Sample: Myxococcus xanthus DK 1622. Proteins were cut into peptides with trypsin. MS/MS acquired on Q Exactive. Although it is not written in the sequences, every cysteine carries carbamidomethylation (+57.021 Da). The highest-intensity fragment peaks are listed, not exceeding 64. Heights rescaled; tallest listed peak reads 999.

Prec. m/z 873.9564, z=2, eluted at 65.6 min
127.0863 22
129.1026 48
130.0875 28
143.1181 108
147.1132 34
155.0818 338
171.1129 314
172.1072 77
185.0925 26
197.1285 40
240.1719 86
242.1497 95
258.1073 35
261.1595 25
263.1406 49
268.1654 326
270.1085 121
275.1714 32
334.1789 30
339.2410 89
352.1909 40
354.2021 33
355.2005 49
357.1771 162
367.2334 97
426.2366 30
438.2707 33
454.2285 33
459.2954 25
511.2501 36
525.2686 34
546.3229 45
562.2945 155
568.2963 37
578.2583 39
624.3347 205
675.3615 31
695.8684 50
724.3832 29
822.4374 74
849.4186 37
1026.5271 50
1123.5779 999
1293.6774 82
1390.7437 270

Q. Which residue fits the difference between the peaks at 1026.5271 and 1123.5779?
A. The match is proline (P): gap 97.0508, residue mass 97.0528.

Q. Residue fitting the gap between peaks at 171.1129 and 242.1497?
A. Measured gap 71.0368 versus residue mass 71.0371: a match to alanine (A).

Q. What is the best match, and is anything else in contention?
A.
1. VAADPGLPGFFESLAGAK (99%)

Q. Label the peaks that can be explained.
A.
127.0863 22 int PG-CO
129.1026 48 y(1)-H2O
130.0875 28 y(1)-NH3
143.1181 108 a(2)
147.1132 34 y(1)
155.0818 338 int PG
171.1129 314 b(2)
172.1072 77 n/a
185.0925 26 n/a
197.1285 40 n/a
240.1719 86 n/a
242.1497 95 b(3)
258.1073 35 int AAD
261.1595 25 n/a
263.1406 49 n/a
268.1654 326 int PGL
270.1085 121 int DPG
275.1714 32 y(3)
334.1789 30 n/a
339.2410 89 n/a
352.1909 40 n/a
354.2021 33 n/a
355.2005 49 n/a
357.1771 162 b(4)
367.2334 97 n/a
426.2366 30 a(5)
438.2707 33 n/a
454.2285 33 b(5)
459.2954 25 y(5)
511.2501 36 b(6)
525.2686 34 n/a
546.3229 45 y(6)
562.2945 155 y(11)²⁺
568.2963 37 n/a
578.2583 39 int PGFFE
624.3347 205 b(7)
675.3615 31 y(7)
695.8684 50 y(14)²⁺
724.3832 29 n/a
822.4374 74 y(8)
849.4186 37 n/a
1026.5271 50 y(10)
1123.5779 999 y(11)
1293.6774 82 y(13)
1390.7437 270 y(14)

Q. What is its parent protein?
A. FKBP-type peptidyl-prolyl isomerase, trigger factor family (MXAN_1178, Q1DD35), residues 168 to 185.

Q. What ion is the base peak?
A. What appears at m/z 1123.5779 is y(11), namely the last 11 residues (PGFFESLAGAK), charge 1+.